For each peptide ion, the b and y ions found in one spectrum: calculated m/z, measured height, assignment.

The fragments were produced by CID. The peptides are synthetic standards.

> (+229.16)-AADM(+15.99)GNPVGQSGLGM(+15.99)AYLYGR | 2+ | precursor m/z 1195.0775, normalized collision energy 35
487.271=100.0 = b(3)
508.288=9.1 = y(4)
671.351=9.1 = y(5)
691.328=9.1 = b(5)
742.388=18.2 = y(6)
805.371=36.4 = b(6)
946.445=18.2 = y(8)
1001.492=27.3 = b(8)
1059.529=9.1 = y(9)
1116.551=36.4 = y(10)
1273.604=18.2 = b(11)
1388.663=45.5 = y(13)
1443.710=9.1 = b(13)
1584.784=54.5 = y(15)
1698.827=9.1 = y(16)
1755.848=18.2 = y(17)
1902.884=63.6 = y(18)

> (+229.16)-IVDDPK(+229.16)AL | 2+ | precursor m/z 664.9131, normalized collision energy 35
343.254=12.0 = b(1)
386.742=3.0 = y(5)^2
442.323=7.0 = b(2)
557.350=44.0 = b(3)
560.397=2.0 = y(3)
563.847=11.0 = b(6)^2
599.366=15.0 = b(7)^2
657.450=100.0 = y(4)
672.377=79.0 = b(4)
772.477=25.0 = y(5)
887.504=6.0 = y(6)
986.572=12.0 = y(7)

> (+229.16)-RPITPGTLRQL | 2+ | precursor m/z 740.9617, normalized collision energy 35
344.211=39.7 = y(6)^2
386.271=34.6 = b(1)
416.262=1.3 = y(3)
483.324=1.3 = b(2)
529.346=2.6 = y(4)
533.335=2.6 = b(8)^2
596.408=2.6 = b(3)
611.385=30.8 = b(9)^2
675.414=38.5 = b(10)^2
687.415=1.3 = y(6)
697.456=10.3 = b(4)
784.468=7.7 = y(7)
885.515=2.6 = y(8)
952.578=1.3 = b(7)
1065.662=3.8 = b(8)
1095.652=100.0 = y(10)

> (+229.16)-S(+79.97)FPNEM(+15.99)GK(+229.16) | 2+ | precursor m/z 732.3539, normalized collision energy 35
376.276=16.0 = y(1)
397.169=43.0 = b(1)
433.297=18.0 = y(2)
460.739=9.0 = y(6)^2
534.273=4.0 = y(7)^2
544.237=20.0 = b(2)
580.333=23.0 = y(3)
641.290=3.0 = b(3)
709.375=22.0 = y(4)
755.333=9.0 = b(4)
823.418=6.0 = y(5)
884.375=26.0 = b(5)
920.471=100.0 = y(6)
1031.411=6.0 = b(6)
1067.539=73.0 = y(7)
1088.432=3.0 = b(7)

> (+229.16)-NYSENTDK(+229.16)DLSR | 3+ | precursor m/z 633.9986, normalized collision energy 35
262.151=2.0 = y(2)
344.213=5.0 = b(1)
375.235=45.0 = y(3)
424.264=51.0 = y(5)^2
481.777=4.0 = y(6)^2
490.262=2.0 = y(4)
507.276=5.0 = b(2)
532.301=4.0 = y(7)^2
589.322=22.0 = y(8)^2
594.308=4.0 = b(3)
653.844=1.0 = y(9)^2
697.360=7.0 = y(10)^2
705.867=7.0 = b(8)^2
723.351=14.0 = b(4)
763.380=100.0 = b(9)^2
778.891=7.0 = y(11)^2
819.922=12.0 = b(10)^2
837.394=5.0 = b(5)
847.520=3.0 = y(5)
863.438=27.0 = b(11)^2
938.442=2.0 = b(6)
1053.469=27.0 = b(7)

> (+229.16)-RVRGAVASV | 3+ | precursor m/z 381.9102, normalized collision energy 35
118.086=12.5 = y(1)
205.118=25.0 = y(2)
321.224=4.2 = b(3)^2
385.253=2.1 = b(5)^2
434.788=37.5 = b(6)^2
470.306=100.0 = b(7)^2
513.822=95.9 = b(8)^2

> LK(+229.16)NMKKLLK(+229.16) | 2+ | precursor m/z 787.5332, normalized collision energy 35
365.773=2.3 = y(4)^2
376.276=52.3 = y(1)
429.821=2.3 = y(5)^2
471.349=4.5 = b(2)
486.815=2.3 = b(6)^2
489.360=34.1 = y(2)
495.341=4.5 = y(6)^2
543.357=34.1 = b(7)^2
585.392=4.5 = b(3)
599.899=11.4 = b(8)^2
602.444=25.0 = y(3)
716.433=20.5 = b(4)
730.539=27.3 = y(4)
730.991=100.0 = y(8)^2
858.634=18.2 = y(5)
972.623=11.4 = b(6)
989.674=2.3 = y(6)
1085.707=11.4 = b(7)
1103.717=6.8 = y(7)
1198.791=13.6 = b(8)

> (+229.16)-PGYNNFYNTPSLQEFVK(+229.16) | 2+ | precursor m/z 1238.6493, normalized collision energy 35
376.276=15.0 = y(1)
384.244=2.0 = b(2)
475.344=11.0 = y(2)
547.308=8.0 = b(3)
622.413=24.0 = y(3)
661.351=13.0 = b(4)
751.455=16.0 = y(4)
775.394=22.0 = b(5)
777.922=2.0 = y(11)^2
879.514=16.0 = y(5)
922.462=32.0 = b(6)
992.598=13.0 = y(6)
1079.630=7.0 = y(7)
1085.525=31.0 = b(7)
1176.683=100.0 = y(8)
1199.568=49.0 = b(8)
1277.730=21.0 = y(9)
1300.616=52.0 = b(9)
1391.773=25.0 = y(10)
1397.669=1.0 = b(10)
1484.701=7.0 = b(11)
1554.837=22.0 = y(11)
1597.785=10.0 = b(12)
1701.905=8.0 = y(12)
1725.843=8.0 = b(13)
1815.948=6.0 = y(13)
1854.886=11.0 = b(14)
1929.991=6.0 = y(14)

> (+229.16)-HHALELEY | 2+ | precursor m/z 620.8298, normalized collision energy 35
311.124=1.0 = y(2)
344.708=8.0 = b(4)^2
367.229=4.0 = b(1)
409.230=35.0 = b(5)^2
424.208=3.0 = y(3)
465.772=30.0 = b(6)^2
504.288=8.0 = b(2)
530.293=100.0 = b(7)^2
553.250=3.0 = y(4)
575.325=11.0 = b(3)
666.334=2.0 = y(5)
688.409=13.0 = b(4)
817.452=16.0 = b(5)
874.430=2.0 = y(7)
930.536=11.0 = b(6)